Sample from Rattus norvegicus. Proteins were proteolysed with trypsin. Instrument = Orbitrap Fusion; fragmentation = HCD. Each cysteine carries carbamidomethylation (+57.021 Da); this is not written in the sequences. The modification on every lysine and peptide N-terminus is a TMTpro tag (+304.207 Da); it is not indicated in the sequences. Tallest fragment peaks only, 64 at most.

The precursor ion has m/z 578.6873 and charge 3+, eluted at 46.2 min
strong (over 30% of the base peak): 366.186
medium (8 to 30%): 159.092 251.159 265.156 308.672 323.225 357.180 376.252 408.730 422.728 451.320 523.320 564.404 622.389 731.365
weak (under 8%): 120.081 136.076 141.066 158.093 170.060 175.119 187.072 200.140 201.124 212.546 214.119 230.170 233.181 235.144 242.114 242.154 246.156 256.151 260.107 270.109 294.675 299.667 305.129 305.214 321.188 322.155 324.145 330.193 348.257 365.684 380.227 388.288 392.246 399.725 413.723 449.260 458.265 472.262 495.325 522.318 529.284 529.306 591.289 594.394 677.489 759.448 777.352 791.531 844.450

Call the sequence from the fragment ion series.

The precursor's neutral mass is 1733.040 Da, given m/z 578.6873 and charge 3+.

In the y series, reading runs from the C-terminus and begins at water plus a proton (19.018):
y1 451.320: +432.302 = K(+304.21)
y2 564.404: +113.084 = L/I
y3 677.489: +113.085 = L/I
y4 791.531: +114.042 = N
Last y -> MH+ (whole peptide): 942.52 = a stretch that the mass alone does not identify

For the b series, read from the N-terminus and start from a proton (1.007):
b1 392.246: +391.239 = S with the terminal +304.21
b2 529.306: +137.060 = H
b4 731.365: +202.059 = tentatively A + M, or D + S, order unknown
b5 844.450: +113.085 = L/I

Given the precursor mass, the b ion at 844.450 and the y ion at 791.531 break bonds that are 99.07 apart: V

That gives SH[202.059 Da]LVNLLK; these steps do not settle the rest. Each L may be isoleucine.

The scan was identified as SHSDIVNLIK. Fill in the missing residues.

202.059 Da is SD, whose residues add up to 202.059.
Its calculated mass is 1733.033 Da, and the precursor gives 1733.040.

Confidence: 0.99
Peaks accounted for:
  366.186 b4 2+
  451.320 y1
  422.728 b5 2+
  357.180 b4-H2O 2+
  564.404 y2
  731.365 b4
  265.156 b2 2+
  308.672 b3 2+
  392.246 b1
  305.214 tag ion
  529.306 b2
  791.531 y4
  529.284 b7 2+
  472.262 b6 2+
  677.489 y3
  214.119 VN internal
  299.667 b3-H2O 2+
  844.450 b5
  413.723 b5-H2O 2+
  256.151 b2-H2O 2+